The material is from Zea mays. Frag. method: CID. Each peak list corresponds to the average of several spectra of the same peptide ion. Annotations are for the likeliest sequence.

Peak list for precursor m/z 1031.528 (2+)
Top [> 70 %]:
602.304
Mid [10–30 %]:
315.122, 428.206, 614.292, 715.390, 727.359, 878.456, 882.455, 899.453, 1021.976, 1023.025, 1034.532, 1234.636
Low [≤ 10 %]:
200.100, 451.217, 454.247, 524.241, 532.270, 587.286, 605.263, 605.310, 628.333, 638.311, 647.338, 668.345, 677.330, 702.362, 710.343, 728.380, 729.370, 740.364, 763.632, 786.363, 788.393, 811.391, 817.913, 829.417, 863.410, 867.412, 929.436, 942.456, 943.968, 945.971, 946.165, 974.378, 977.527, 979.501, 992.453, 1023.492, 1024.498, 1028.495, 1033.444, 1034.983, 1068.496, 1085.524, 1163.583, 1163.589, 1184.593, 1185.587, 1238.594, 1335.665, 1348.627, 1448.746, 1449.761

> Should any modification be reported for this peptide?
Affirmative: deamidation on N16.

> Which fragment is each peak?
602.304: y6
715.390: y7
878.456: y8
977.527: y9
1034.532: y10
1163.589: y11
1234.636: y12
1335.665: y13
668.345: y13++
1448.746: y14
817.913: y15++
315.122: b3
428.206: b4
614.292: b5
727.359: b6
899.453: b8
1028.495: b9
1085.524: b10
1184.593: b11
710.343: b6-NH3
811.391: b7-NH3
882.455: b8-NH3
1068.496: b10-NH3
1023.025: precursor-NH3++
1185.587: b11 13C
1449.761: y14 13C

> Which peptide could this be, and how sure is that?
AENIWLTAEGVYLPVN[Deamidated]GSK
Confidence in the match: near certain